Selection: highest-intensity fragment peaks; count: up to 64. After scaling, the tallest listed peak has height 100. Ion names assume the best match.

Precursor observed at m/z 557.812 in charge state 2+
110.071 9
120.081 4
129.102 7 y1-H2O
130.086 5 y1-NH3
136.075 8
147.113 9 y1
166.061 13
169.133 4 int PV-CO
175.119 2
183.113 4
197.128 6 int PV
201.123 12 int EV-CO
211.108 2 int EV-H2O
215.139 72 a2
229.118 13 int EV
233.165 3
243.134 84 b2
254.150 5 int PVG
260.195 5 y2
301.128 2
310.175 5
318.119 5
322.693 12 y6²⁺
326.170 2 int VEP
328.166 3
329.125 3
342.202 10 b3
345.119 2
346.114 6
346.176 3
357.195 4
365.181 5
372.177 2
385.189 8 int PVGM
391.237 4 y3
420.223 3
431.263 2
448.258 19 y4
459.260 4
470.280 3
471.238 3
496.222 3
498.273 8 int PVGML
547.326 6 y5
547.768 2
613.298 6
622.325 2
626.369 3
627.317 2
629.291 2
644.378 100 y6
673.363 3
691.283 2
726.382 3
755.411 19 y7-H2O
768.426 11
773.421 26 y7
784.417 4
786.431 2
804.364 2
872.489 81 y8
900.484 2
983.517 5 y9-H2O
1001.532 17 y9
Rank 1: LEVEPVGMLK, 99%
Mods: none
Calculated monoisotopic mass: 1113.6104 Da
Cleavages seen: 9 of 9
Source protein: Cell surface glycoprotein MUC18 (MCAM, P43121)
Position in protein: 254-263
Protein's organism: Homo sapiens
Measured neutral mass: 1113.609 Da

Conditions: The biological source of the sample is Homo sapiens. These are HCD spectra.